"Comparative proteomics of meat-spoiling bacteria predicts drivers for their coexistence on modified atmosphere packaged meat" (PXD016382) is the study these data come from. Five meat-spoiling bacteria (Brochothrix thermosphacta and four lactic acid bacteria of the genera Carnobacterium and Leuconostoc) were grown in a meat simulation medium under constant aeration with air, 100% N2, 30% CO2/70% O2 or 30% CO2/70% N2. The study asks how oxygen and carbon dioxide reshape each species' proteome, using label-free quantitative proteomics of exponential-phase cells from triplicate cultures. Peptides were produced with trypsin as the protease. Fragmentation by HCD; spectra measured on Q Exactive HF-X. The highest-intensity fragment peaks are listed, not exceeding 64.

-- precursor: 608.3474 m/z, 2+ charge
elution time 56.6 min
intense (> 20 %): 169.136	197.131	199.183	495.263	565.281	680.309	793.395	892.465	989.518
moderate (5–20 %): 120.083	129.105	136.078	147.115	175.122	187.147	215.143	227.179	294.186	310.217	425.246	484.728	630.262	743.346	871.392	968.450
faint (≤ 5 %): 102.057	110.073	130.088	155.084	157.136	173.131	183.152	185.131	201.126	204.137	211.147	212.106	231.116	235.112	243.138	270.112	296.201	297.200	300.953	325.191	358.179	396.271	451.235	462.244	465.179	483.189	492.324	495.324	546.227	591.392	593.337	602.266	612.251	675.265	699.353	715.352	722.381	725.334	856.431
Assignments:
| m/z | ion |
|---|---|
| 175.122 | y_1 |
| 451.235 | y_3 |
| 565.281 | y_4 |
| 680.309 | y_5 |
| 793.395 | y_6 |
| 892.465 | y_7 |
| 989.518 | y_8 |
| 495.263 | y_8²⁺ |
| 227.179 | b_2 |
| 199.183 | a_2 |
| 169.136 | int. PV-CO |
| 183.152 | int. LP-CO |
| 197.131 | int. PV |
| 211.147 | int. LP |
| 310.217 | int. LPV |
| 425.246 | int. PVLD |
| 102.057 | imm E |
| 120.083 | imm F |
Top hit: LLPVLDNFER (confidence 0.99)
Mods: none | Chemical formula: C56H90N14O16 | Mass error: +11.8 ppm | Bond coverage: 7 of 9 | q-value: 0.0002 | Protein: Protein GrpE (grpE, A0A1D2LDY7) | Protein positions: 91-100 | Species: Brochothrix thermosphacta | Observed mass: 1214.680 Da | Residues whose order the peaks leave open: F8-E9
Another precursor seems to contribute: ETHDFLLPGDFEEFK/3 at m/z 608.63, with y_1 147.115, y_2 294.186, b_4 483.189, b_5 630.262, b_6 743.346, b_7 856.431, y_7 871.392, y_8 968.450